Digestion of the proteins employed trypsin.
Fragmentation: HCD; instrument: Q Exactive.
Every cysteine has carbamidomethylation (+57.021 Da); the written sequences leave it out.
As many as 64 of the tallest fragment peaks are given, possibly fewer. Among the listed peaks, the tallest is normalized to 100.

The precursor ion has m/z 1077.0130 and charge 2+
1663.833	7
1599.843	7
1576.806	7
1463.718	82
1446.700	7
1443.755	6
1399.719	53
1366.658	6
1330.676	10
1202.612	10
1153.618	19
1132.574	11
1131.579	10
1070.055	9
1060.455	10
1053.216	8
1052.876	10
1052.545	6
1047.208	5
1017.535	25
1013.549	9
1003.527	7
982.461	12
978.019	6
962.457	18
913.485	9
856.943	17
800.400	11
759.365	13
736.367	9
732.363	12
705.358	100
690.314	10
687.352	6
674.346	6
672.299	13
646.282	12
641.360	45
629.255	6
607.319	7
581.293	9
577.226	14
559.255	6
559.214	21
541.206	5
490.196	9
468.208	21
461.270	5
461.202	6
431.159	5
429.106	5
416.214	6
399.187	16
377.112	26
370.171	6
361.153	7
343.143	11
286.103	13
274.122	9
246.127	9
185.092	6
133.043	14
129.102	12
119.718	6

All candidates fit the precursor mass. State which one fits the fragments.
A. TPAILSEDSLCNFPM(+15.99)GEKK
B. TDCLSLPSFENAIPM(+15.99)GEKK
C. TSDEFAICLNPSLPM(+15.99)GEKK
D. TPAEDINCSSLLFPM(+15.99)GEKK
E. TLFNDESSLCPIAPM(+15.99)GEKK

Answer: B, TDCLSLPSFENAIPM(+15.99)GEKK. Counting the matched b and y ions gives 2 for A, 13 for B, 2 for C, 3 for D and 2 for E.

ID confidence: firm, 99%
Peak assignments: y6 = 705.36, y13 = 1463.72, y13-CH4SO = 1399.72, y6-CH4SO = 641.36, b3 = 377.11, b5-H2O = 559.21, immonium C(cam) = 133.04, b5 = 577.23, b6-H2O = 672.30, y13 2+ = 732.36, internal PSFENA = 646.28, y1-H2O = 129.10, internal CLS-H2O = 343.14, y10 = 1132.57, b6 = 690.31, b4 = 490.20, y9 = 1003.53, internal CLS = 361.15, y15-CH4SO = 1599.84, y13-NH3 = 1446.70, y14 = 1576.81, y15 = 1663.83, internal PSFE = 461.20, y6-H2O = 687.35, internal PM(+15.99)GEK = 559.26, y12 = 1366.66, y4 = 461.27, internal PM(+15.99)GE = 431.16